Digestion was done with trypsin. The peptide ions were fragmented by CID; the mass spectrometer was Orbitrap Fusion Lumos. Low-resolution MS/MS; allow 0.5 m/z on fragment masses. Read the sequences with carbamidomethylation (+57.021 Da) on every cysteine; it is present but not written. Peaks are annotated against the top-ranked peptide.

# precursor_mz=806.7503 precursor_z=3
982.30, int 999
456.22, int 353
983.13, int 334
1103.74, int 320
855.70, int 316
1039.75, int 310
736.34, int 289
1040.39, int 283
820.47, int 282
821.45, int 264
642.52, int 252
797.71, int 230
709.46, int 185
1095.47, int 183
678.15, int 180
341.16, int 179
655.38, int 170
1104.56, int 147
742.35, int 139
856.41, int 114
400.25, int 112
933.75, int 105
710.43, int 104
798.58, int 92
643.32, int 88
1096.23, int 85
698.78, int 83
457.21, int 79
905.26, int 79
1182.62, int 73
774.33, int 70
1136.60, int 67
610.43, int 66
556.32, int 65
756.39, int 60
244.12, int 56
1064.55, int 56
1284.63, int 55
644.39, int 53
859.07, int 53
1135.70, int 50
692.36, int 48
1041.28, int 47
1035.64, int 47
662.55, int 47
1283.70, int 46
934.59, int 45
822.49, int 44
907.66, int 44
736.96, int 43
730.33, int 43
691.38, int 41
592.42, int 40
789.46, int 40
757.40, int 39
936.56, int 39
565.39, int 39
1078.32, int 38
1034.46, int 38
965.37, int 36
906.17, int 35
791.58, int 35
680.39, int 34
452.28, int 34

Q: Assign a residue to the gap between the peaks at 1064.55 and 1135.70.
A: Here the gap is 71.15, a match for alanine (A) with its residue mass of 71.04.

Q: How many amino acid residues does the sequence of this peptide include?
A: It has 23 residues.

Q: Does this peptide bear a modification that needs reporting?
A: No.

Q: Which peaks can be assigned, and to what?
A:
ion	m/z
b3	341.16
y4	400.25
b4	456.22
b4+i	457.21
y6	556.32
y10^2	565.39
b6	610.43
y12^2	642.52
y19^3	655.38
y13^2	678.15
b7-H2O	691.38
b7-NH3	692.36
b7	709.46
b7+i	710.43
y21^3	736.34
y7	742.35
y16^2	855.70
y18^2	933.75
b9	936.56
y19^2	982.30
y20^2	1039.75
b10	1064.55
y21^2	1103.74
b11	1135.70
y12	1283.70

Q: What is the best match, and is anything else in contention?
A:
* VIQDPGVVQQAPGSYHWGVPGAR 0.99

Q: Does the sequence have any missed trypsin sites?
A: Missed sites: 0.